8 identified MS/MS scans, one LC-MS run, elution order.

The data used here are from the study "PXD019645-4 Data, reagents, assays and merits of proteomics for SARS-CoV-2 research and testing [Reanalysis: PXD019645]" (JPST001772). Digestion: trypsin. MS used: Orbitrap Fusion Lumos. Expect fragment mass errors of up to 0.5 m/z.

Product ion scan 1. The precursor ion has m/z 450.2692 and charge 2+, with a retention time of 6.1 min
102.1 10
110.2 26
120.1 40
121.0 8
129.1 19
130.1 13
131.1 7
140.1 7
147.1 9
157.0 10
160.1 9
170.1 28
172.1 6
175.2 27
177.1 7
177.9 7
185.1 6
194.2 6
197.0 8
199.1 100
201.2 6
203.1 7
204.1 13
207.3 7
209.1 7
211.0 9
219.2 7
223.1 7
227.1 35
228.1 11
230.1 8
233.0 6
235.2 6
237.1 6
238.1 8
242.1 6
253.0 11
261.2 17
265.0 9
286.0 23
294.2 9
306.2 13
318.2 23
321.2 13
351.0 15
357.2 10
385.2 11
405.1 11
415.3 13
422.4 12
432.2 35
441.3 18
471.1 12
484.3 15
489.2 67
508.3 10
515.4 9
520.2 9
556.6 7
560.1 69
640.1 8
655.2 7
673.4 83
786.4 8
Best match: LILAGGGGGGK [confident, 99%]
Modified residues: none
Error: +0.3 ppm
Intensity explained: 48%
Fragment ions: {"y1-H2O": 129.1, "y1": 147.1, "a2": 199.1, "y2": 204.1, "b2-H2O": 209.1, "b2": 227.1, "y3": 261.2, "y4": 318.2, "y6": 432.2, "p-H2O++": 441.3, "y7": 489.2, "y8": 560.1, "y9": 673.4, "y10": 786.4}

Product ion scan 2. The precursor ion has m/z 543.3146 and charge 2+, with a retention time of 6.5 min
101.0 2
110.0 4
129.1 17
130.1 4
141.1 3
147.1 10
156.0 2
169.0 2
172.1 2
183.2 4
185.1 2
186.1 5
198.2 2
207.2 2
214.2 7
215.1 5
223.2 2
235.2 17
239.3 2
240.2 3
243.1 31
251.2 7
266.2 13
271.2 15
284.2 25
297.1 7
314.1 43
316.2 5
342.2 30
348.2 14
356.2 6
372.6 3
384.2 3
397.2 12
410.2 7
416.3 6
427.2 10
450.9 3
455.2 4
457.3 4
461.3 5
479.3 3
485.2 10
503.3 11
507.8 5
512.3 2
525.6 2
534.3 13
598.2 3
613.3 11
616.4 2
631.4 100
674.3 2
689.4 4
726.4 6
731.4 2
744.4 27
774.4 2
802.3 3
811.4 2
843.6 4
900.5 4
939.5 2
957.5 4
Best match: ELVLQNELK [confident, 99%]
Modified residues: none
Error: +1.7 ppm
Intensity explained: 58%
Fragment ions: {"y1-H2O": 129.1, "y1": 147.1, "b2": 243.1, "a3": 314.1, "y5++": 316.2, "b3": 342.2, "a4": 427.2, "b4": 455.2, "y4-H2O": 485.2, "y4": 503.3, "p-H2O++": 534.3, "y5-H2O": 613.3, "y5": 631.4, "y6-H2O": 726.4, "y6": 744.4, "y7": 843.6, "b8": 939.5}

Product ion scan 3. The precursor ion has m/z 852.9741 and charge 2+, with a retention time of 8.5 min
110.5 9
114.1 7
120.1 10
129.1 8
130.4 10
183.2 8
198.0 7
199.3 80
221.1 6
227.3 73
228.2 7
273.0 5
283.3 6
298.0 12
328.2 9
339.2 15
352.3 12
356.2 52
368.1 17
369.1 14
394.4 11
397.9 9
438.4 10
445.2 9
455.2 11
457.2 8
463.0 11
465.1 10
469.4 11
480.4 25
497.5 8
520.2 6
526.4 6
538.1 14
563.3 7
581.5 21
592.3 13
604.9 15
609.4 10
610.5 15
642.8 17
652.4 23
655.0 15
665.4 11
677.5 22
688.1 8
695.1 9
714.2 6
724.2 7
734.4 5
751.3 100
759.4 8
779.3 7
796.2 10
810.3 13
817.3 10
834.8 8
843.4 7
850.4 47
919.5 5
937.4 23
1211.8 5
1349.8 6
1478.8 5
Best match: IIEINGQSVVATPHAR [confident, 99%]
Modified residues: none
Error: +1.0 ppm
Intensity explained: 51%
Fragment ions: {"a2": 199.3, "b2": 227.3, "a3": 328.2, "b3": 356.2, "b4": 469.4, "y4": 480.4, "y5-H2O": 563.3, "y5": 581.5, "y6": 652.4, "y7-NH3": 734.4, "y7": 751.3, "y8": 850.4, "y9-H2O": 919.5, "y9": 937.4, "y13": 1349.8, "y14": 1478.8}

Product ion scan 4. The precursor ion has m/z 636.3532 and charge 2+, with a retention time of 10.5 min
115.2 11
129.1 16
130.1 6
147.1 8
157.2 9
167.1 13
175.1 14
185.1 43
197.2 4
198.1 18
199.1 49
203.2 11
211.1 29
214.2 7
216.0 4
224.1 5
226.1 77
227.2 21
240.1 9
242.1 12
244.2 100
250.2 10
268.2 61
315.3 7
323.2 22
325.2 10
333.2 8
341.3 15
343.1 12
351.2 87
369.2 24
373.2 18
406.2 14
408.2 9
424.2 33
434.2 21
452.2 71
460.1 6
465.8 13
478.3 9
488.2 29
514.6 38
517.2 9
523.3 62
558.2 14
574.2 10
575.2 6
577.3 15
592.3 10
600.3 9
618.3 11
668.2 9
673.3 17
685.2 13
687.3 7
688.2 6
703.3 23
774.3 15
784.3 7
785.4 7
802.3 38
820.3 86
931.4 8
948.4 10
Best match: LLPQFDSQVPK [confident, 99%]
Modified residues: none
Error: -0.2 ppm
Intensity explained: 44%
Fragment ions: {"y1-H2O": 129.1, "y1": 147.1, "a2": 199.1, "y2-H2O": 226.1, "y2": 244.2, "y3-H2O": 325.2, "y3": 343.1, "a4": 424.2, "b4-H2O": 434.2, "b4": 452.2, "y9++": 523.3, "y5": 558.2, "y6": 673.3, "b7-NH3": 784.3, "y7": 820.3, "y8-NH3": 931.4, "y8": 948.4}

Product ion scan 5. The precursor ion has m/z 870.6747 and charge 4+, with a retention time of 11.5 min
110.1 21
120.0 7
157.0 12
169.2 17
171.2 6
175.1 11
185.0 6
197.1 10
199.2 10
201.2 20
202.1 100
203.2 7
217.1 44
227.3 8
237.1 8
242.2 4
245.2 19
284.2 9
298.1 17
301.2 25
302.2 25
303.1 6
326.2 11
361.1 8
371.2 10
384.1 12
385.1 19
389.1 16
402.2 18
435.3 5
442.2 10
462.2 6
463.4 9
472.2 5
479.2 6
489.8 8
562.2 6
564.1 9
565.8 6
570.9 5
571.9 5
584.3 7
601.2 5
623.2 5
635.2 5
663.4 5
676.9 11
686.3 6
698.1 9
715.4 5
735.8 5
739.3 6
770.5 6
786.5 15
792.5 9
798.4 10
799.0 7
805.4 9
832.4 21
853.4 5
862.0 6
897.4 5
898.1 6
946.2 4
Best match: SNVTPFGSPVTPEVHVFTNVHTDAC(+57.02)ANNIAQR [confident, 99%]
Modified residues: carbamidomethylation on C25
Error: +0.3 ppm
Intensity explained: 34%
Fragment ions: {"imm(H)": 110.1, "y1": 175.1, "b2-NH3": 185.0, "b2": 202.1, "b3-NH3": 284.2, "b3": 301.2, "b4": 402.2, "y5-NH3": 584.3, "y6": 715.4, "y7": 786.5, "y14++ or y21-H2O+++": 792.5, "y22+++": 832.4}

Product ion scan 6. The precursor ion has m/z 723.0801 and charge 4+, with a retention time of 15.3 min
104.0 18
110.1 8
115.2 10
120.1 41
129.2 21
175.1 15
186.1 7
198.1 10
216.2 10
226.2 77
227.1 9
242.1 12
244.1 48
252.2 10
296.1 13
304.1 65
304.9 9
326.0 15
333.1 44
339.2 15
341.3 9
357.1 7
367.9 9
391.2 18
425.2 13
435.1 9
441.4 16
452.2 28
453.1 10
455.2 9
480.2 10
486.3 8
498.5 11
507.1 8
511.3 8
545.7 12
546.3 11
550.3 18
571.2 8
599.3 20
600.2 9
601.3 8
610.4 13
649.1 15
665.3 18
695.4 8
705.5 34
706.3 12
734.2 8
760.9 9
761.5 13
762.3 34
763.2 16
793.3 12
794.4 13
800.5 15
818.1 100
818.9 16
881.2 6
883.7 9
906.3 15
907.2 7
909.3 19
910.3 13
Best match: DQAHFYFSQMPQIFDKLQDMDER [confident, 99%]
Modified residues: none
Error: +0.5 ppm
Intensity explained: 57%
Fragment ions: {"imm(M)": 104.0, "imm(H)": 110.1, "imm(F)": 120.1, "y1": 175.1, "a2": 216.2, "b2": 244.1, "y2": 304.1, "y5++": 333.1, "b4-NH3": 435.1, "b4": 452.2, "b4 M+1": 453.1, "b7++": 455.2, "y4": 550.3, "a5": 571.2, "b5": 599.3, "b5 M+1": 600.2, "y5": 665.3, "y11++": 705.5, "b6": 762.3, "b6 M+1": 763.2, "y6": 793.3, "y13++": 818.1, "y14++": 883.7, "y7": 906.3, "y7 M+1": 907.2, "b7": 909.3, "b7 M+1": 910.3}

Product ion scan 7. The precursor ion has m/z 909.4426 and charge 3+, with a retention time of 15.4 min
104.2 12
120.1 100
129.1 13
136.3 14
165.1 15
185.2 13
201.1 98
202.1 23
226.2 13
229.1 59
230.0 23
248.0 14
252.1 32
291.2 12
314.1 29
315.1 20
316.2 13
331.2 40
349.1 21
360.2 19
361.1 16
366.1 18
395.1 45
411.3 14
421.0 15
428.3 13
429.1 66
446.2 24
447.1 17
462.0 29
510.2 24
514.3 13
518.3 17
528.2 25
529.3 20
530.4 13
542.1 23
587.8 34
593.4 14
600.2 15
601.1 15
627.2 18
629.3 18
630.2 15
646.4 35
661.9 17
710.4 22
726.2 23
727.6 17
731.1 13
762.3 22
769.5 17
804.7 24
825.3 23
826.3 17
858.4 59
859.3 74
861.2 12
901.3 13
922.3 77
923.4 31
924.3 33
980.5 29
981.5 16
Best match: DIMSIYKEPPPGMFVVPDTVDM(+15.99)TK [fairly confident, 90%]
Modified residues: oxidation on M22
Error: +0.2 ppm
Intensity explained: 39%
Fragment ions: {"imm(F)": 120.1, "a2": 201.1, "b2": 229.1, "y2": 248.0, "b3": 360.2, "y3": 395.1, "b4-H2O": 429.1, "y4": 510.2, "b10++": 587.8, "y6": 710.4, "y7": 825.3, "y8": 922.3, "y8 M+1": 923.4, "b8": 980.5, "b8 M+1": 981.5}

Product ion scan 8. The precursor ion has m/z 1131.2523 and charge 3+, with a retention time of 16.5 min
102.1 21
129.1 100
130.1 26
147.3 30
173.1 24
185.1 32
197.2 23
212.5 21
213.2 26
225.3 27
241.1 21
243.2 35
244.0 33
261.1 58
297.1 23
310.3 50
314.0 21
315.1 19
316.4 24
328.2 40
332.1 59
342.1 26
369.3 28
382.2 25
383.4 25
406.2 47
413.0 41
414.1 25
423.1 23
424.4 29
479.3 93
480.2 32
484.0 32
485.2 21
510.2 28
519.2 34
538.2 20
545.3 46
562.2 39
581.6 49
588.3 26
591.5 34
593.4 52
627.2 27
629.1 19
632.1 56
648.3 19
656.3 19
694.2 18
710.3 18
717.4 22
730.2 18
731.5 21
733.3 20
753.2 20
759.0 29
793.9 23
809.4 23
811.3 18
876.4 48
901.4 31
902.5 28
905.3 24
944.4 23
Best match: RFEETGQELAELLEEEKLSC(+57.02)VPVLIFANK [fairly confident, 90%]
Modified residues: carbamidomethylation on C20
Error: -0.9 ppm
Intensity explained: 29%
Fragment ions: {"a1 or y1-H2O": 129.1, "y1": 147.3, "y2-H2O": 243.2, "y2": 261.1, "y3": 332.1, "y4": 479.3, "y4 M+1": 480.2, "b4": 562.2, "b10++": 581.6, "b13++": 759.0, "y14++": 809.4, "y8": 901.4}